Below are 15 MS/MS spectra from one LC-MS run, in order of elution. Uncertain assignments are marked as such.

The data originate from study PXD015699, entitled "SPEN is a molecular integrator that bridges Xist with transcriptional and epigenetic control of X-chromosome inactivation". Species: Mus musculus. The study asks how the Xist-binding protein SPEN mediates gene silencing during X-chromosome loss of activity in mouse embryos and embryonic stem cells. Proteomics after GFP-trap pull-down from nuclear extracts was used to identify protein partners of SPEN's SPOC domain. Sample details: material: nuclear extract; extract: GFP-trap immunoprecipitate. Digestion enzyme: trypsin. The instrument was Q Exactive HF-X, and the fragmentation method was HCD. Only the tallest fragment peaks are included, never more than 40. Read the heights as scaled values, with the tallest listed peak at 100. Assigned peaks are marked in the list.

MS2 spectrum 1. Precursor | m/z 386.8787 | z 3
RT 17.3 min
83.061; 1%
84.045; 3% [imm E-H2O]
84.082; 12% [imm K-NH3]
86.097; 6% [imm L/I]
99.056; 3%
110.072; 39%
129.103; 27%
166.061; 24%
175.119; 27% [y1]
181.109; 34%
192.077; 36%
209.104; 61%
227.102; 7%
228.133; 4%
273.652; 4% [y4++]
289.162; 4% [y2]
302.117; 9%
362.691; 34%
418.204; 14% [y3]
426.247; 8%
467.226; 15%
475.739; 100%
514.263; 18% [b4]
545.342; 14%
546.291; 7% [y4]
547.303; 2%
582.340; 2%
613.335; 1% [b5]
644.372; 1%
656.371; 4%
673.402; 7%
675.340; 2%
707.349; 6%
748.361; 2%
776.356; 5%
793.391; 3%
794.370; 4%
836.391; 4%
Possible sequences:
* IREDVKENR	fairly confident

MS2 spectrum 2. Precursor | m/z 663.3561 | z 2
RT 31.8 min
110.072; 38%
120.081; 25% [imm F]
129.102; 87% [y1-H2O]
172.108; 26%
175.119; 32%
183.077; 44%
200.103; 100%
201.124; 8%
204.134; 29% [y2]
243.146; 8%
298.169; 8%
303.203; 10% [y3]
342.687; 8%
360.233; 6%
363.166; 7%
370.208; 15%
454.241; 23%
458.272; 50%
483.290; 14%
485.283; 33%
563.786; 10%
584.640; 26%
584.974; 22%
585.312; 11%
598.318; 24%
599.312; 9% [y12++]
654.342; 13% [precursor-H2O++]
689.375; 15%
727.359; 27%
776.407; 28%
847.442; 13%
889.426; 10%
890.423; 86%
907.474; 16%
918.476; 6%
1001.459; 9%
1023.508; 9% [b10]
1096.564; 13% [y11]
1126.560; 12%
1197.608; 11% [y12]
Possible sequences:
* KTSSGLSNTFVGK	fairly confident

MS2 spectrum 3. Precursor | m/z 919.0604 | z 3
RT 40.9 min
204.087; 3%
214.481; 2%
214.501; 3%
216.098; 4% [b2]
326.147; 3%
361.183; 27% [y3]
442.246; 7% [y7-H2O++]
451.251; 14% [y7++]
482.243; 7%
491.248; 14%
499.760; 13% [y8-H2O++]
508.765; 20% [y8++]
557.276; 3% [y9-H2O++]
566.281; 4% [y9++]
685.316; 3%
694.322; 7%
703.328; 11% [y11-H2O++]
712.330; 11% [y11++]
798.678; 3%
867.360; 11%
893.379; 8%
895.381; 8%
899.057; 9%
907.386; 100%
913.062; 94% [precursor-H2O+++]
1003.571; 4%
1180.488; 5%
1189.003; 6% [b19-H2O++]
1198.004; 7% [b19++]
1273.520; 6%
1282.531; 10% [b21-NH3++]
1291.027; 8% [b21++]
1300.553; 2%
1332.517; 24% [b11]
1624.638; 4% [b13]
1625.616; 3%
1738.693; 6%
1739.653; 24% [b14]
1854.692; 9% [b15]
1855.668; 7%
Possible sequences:
* SQESGYYDRMDYEDDRLRDGER	fairly confident

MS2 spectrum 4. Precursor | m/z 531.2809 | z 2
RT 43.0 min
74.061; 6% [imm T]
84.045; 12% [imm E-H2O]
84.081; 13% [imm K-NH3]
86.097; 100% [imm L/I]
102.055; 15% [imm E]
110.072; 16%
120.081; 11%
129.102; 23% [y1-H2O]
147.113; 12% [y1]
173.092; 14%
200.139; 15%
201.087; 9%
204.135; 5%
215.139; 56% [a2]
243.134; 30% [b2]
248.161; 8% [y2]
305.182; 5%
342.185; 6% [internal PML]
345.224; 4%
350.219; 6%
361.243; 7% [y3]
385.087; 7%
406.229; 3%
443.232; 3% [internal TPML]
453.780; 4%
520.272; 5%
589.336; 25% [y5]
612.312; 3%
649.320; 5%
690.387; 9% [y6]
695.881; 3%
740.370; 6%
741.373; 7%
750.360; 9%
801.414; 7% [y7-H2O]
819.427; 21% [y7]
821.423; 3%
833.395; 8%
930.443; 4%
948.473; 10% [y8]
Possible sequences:
* LEETPMLTK	confident

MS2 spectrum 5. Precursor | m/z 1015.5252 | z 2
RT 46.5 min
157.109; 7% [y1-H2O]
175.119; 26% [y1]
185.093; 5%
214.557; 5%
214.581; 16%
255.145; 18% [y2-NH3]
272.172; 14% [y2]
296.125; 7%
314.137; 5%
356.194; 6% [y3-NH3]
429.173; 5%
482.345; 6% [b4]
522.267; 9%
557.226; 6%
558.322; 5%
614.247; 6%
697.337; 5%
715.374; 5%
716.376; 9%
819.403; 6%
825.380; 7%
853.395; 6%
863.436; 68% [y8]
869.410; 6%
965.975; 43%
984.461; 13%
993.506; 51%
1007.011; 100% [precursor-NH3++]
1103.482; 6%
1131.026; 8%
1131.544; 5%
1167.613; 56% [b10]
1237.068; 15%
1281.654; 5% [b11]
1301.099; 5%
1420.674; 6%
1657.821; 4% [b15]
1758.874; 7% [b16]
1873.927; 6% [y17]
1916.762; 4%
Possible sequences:
* RVLIQANQEDNFGTATPR	fairly confident

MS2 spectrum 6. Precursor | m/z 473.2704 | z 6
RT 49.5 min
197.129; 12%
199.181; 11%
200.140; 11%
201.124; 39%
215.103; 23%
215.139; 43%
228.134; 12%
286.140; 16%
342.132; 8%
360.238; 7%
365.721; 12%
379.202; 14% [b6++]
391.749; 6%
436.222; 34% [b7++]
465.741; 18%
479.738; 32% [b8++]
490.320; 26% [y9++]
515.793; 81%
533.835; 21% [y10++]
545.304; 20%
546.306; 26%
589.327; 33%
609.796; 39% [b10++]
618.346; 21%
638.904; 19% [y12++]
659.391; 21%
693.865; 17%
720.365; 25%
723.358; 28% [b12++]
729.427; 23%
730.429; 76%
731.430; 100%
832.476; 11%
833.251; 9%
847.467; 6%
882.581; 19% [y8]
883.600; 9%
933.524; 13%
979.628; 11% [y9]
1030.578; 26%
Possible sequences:
* RRLDSENSPYLNLPISPPAKKPLTK	fairly confident

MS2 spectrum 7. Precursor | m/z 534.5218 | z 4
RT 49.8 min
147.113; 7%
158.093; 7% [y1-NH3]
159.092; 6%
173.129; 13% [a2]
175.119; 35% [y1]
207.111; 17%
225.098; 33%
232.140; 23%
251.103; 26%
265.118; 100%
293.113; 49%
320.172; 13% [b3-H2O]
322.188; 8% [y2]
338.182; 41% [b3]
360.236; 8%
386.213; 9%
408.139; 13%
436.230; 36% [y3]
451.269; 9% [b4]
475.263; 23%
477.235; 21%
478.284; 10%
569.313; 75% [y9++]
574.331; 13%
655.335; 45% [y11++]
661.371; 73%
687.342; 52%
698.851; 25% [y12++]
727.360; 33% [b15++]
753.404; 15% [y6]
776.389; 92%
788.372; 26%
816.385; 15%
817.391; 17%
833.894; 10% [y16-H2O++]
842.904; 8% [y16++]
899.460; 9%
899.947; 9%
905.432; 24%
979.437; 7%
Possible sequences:
* ISHLSGSGSGDERVAFVNFR	confident

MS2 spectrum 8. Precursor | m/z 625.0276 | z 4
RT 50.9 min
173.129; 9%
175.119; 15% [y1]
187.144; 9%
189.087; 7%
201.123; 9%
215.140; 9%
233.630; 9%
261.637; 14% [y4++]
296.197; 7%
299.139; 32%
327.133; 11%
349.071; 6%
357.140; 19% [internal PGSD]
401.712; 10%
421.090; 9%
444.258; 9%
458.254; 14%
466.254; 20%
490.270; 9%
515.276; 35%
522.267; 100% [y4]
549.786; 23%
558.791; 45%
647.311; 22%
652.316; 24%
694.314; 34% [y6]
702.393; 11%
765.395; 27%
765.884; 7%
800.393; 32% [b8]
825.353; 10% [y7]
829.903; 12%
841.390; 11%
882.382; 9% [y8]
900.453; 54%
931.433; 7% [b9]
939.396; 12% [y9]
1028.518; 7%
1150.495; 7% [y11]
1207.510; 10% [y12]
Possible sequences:
* KAPGSDPFMSSGQGPNGGMGDPYSR	fairly confident

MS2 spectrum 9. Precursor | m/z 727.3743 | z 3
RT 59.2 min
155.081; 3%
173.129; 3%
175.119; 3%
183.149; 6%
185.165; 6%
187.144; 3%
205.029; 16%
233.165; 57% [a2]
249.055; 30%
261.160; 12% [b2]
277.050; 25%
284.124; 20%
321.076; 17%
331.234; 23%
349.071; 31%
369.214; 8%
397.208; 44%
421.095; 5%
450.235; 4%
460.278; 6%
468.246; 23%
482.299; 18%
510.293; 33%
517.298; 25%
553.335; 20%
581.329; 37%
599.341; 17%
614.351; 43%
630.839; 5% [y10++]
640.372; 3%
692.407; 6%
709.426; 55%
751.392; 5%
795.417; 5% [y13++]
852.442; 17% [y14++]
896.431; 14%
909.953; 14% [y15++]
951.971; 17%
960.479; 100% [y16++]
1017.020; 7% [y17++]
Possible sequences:
* FITDNTVEERIVERAEMK	fairly confident

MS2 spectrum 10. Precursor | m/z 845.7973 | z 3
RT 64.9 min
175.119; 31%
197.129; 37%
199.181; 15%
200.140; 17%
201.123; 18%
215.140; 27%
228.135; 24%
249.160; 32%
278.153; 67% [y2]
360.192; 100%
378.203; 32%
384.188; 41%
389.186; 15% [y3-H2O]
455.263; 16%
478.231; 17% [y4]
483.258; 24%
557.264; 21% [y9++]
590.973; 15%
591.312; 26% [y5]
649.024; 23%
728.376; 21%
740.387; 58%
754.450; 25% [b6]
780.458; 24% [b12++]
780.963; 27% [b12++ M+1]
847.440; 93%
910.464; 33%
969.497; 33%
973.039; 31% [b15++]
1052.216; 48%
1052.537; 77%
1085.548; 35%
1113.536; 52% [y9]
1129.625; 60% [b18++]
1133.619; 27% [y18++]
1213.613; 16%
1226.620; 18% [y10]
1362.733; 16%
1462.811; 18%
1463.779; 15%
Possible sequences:
* LRIEIEKLQWLHQQELAEMK	fairly confident

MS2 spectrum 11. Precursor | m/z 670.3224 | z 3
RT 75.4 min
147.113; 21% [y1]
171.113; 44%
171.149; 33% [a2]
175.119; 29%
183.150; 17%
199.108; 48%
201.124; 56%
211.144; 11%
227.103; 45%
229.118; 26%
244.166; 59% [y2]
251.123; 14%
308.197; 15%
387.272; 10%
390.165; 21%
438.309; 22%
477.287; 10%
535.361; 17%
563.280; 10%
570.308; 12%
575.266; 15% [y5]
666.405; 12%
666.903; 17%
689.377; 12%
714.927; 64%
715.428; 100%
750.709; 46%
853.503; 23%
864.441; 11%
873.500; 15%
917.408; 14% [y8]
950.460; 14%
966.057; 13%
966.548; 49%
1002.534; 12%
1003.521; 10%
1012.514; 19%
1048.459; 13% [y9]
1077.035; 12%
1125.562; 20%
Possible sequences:
* VVGGFDTLTAMENVESDPK	fairly confident

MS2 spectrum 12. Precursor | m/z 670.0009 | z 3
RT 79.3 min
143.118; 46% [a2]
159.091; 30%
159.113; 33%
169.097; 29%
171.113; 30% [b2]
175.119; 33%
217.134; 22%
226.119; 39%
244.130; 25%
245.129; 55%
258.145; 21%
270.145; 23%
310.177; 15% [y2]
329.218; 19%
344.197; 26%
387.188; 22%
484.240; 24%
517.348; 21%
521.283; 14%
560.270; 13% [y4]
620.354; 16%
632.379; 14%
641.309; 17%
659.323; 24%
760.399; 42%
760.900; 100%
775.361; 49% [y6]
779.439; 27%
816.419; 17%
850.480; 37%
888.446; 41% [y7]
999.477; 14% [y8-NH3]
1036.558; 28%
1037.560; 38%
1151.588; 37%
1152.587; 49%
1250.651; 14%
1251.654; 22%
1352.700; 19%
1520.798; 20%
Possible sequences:
* AVPFVPMSYQLSQSYYK	fairly confident

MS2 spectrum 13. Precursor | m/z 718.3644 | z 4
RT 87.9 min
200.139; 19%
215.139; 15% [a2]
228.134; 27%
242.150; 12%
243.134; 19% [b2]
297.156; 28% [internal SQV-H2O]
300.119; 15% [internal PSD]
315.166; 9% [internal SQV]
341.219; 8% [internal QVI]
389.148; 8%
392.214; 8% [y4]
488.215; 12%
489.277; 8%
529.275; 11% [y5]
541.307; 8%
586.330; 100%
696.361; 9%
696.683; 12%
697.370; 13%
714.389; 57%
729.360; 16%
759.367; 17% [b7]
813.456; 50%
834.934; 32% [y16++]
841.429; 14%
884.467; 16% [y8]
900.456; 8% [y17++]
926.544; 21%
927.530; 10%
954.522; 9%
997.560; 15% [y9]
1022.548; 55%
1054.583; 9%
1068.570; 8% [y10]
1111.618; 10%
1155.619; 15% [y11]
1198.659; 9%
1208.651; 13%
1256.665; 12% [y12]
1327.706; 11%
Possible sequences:
* LEAMSQVIQAMPSDLTSAIQNIHSASK	fairly confident

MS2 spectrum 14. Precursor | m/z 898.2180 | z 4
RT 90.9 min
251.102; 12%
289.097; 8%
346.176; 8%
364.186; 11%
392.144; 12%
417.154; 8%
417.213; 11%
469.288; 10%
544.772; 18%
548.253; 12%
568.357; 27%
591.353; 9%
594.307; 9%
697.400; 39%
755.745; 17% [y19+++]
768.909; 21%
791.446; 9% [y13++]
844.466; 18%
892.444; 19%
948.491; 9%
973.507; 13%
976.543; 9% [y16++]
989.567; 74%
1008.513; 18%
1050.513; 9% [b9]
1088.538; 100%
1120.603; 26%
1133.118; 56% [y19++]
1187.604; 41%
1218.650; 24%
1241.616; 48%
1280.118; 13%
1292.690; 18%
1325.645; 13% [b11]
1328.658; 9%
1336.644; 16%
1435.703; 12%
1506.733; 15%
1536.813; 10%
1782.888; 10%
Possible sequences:
* KSINYSELDQFPSELEKLISQIQPEVNRER	tentative
Apparently also in the isolation window: MEPFTAMPLSTPFSLK/2 at m/z 898.95, with y5 = 591.353, y9 = 989.567, y10 = 1120.603, y12 = 1292.690, y14 = 1536.813

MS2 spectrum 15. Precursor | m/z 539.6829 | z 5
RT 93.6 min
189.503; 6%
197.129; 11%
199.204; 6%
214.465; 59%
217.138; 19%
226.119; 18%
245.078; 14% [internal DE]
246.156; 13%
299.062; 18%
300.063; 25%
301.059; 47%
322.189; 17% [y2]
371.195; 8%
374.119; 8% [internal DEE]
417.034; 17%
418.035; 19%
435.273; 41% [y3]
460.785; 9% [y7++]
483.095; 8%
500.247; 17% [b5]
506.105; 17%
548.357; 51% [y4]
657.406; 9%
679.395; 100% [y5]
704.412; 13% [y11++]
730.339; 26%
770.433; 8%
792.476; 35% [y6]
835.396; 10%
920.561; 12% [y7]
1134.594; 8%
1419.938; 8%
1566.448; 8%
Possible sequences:
* AGNKEATDEELEKMLDKIMIIFR	fairly confident